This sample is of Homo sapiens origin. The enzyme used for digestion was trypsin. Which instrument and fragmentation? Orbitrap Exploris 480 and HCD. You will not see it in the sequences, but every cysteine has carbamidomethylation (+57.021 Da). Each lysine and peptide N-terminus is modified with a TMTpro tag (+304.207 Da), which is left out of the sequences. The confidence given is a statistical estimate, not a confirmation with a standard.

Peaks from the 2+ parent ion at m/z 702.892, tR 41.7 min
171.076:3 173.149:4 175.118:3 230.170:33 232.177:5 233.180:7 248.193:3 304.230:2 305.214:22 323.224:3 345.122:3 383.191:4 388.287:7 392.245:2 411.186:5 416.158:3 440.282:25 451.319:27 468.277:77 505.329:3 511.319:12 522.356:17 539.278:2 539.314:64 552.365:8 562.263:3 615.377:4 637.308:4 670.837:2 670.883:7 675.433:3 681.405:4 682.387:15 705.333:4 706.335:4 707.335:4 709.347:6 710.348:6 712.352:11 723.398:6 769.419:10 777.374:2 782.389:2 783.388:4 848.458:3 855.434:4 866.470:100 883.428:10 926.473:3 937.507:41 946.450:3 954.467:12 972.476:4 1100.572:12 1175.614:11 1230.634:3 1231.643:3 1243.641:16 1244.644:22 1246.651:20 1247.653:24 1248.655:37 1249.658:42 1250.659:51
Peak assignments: y1 = 451.319; y2 = 522.356; y3 = 682.387; y4 = 769.419; y5 = 866.470; y6 = 937.507; b1 = 468.277; b2 = 539.314; b4 = 723.398; b5 = 883.428; b6 = 954.467; y2-17 = 505.329; y5-18 = 848.458; a1 = 440.282; a2 = 511.319; a5 = 855.434; a6 = 926.473; int PSC = 345.122; int APSC = 416.158; whole tag = 305.214
Possible peptides: {"YAPSCAK": "confident"}
Formula: C50[13C]14H103N11[15N]4O17S
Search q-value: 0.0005
Protein: PDZ and LIM domain protein 7 (PDLIM7, Q9NR12)
Taxon: Homo sapiens
Neutral mass: 1403.769 Da